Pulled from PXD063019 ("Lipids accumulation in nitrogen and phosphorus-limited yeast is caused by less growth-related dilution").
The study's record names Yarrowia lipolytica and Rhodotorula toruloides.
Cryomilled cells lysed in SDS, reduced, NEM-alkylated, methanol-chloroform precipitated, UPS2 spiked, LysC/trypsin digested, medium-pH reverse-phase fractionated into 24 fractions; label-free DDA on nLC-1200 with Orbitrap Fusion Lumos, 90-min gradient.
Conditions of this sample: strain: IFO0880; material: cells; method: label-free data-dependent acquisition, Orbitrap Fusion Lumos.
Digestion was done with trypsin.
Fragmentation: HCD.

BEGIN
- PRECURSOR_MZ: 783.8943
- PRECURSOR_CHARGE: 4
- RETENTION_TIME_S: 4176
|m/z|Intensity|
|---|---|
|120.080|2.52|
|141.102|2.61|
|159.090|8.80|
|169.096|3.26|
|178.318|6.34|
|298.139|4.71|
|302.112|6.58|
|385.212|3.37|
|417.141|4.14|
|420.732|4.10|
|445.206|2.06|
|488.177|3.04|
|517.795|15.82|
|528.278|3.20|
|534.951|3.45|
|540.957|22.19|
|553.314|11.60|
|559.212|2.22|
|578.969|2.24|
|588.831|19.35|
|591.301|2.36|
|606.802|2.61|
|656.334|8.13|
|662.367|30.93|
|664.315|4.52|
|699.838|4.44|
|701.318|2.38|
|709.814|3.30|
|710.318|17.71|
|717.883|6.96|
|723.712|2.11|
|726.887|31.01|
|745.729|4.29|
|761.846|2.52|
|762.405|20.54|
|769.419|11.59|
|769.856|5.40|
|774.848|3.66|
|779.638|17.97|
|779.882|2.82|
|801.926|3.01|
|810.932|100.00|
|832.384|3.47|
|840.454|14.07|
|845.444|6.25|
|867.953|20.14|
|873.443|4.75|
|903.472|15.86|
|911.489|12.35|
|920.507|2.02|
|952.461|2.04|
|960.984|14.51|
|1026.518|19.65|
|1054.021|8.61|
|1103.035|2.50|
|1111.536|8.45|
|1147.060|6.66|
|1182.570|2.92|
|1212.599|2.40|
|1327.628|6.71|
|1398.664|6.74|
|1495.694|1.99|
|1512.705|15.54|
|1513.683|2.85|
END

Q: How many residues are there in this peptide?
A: It contains 29 residues.

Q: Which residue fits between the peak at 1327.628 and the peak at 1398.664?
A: Gap: 71.036 | Match: alanine (A) | Residue mass: 71.037

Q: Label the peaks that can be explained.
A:
m/z 810.932: y16^2
m/z 726.887: y14^2
m/z 662.367: y13^2
m/z 540.957: y16^3
m/z 762.405: y15^2
m/z 867.953: y17^2
m/z 1026.518: b9
m/z 588.831: y12^2
m/z 779.638: p-17^4
m/z 903.472: y18^2
m/z 517.795: y10^2
m/z 1512.705: b13
m/z 960.984: y19^2
m/z 840.454: b7
m/z 911.489: b8
m/z 553.314: y11^2
m/z 769.419: b6
m/z 159.090: imm W
m/z 1054.021: y20^2
m/z 1111.536: y21^2
m/z 656.334: b5
m/z 717.883: y14-18^2
m/z 1398.664: b12
m/z 1327.628: b11
m/z 302.112: internal DW
m/z 298.139: internal PAE
m/z 664.315: b11^2
m/z 699.838: b12^2
m/z 417.141: internal DWD
m/z 420.732: b7^2
m/z 832.384: b15-17^2
m/z 385.212: b6^2
m/z 169.096: internal PA
m/z 528.278: b4
m/z 488.177: internal ADWD
m/z 801.926: y16-18^2
m/z 1182.570: b22^2
m/z 779.882: p-17^4 isotope
m/z 606.802: b10^2
m/z 141.102: internal PA-28
m/z 120.080: imm F
m/z 1103.035: y21-17^2
m/z 1212.599: b10
m/z 578.969: y17^3
m/z 445.206: internal PAEF
m/z 920.507: y9-17

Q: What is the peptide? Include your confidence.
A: RELEQLAADWDANPAEFAAPPAAAAPQRR (very strong, 99%)

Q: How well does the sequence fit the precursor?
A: Calc. m/z 783.8957, error -1.8 ppm.

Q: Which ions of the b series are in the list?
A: b4, b5, b6, b7, b8, b9, b10, b11, b12, b13 and b22.